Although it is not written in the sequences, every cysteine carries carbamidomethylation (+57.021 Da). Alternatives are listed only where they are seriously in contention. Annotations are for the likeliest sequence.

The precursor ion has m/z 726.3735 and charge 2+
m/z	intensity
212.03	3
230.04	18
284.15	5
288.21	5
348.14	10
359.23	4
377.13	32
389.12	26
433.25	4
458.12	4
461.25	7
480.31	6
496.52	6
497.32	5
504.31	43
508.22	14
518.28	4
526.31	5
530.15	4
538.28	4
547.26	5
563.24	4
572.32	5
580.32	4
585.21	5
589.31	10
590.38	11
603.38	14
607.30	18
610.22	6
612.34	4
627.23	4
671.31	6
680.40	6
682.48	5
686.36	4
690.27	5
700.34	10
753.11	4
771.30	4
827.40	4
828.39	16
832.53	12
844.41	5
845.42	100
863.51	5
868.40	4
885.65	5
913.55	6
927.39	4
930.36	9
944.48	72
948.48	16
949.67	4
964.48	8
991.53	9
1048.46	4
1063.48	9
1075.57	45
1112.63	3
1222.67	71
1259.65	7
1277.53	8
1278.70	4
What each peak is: 288.21 is y(2), 389.12 is y(3), 504.31 is y(4), 603.38 is y(5), 845.42 is y(7), 944.48 is y(8), 1075.57 is y(9), 538.28 is y(9) 2+, 1222.67 is y(10), 230.04 is b(2), 377.13 is b(3), 508.22 is b(4), 607.30 is b(5), 948.48 is b(8), 1063.48 is b(9), 1277.53 is b(11), 700.34 is y(6)-NH3, 827.40 is y(7)-H2O, 828.39 is y(7)-NH3, 927.39 is y(8)-NH3, 212.03 is b(2)-H2O, 589.31 is b(5)-H2O, 590.38 is b(5)-NH3, 930.36 is b(8)-H2O, 1259.65 is b(11)-H2O, 480.31 is a(4), 949.67 is b(8) M+1, 1278.70 is b(11) M+1
Ranked matches:
* TQFMVQNVDTIR - high, 99%
Modifications: none | Calculated monoisotopic mass: 1450.7238 Da | Mass error: +5.9 ppm | Cleavages seen: 9 of 11 | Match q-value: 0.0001

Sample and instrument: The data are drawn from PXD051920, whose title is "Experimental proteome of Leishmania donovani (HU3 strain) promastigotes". Sample species: Leishmania donovani. Conditions of this sample: strain: HU3; material: promastigote cells; time: mid-logarithmic growth phase; medium: RPMI with 10% fetal bovine serum and hemin. Digest: trypsin. Source instrument: LTQ Orbitrap Velos. MS2 resolution: low (0.5 m/z tolerance).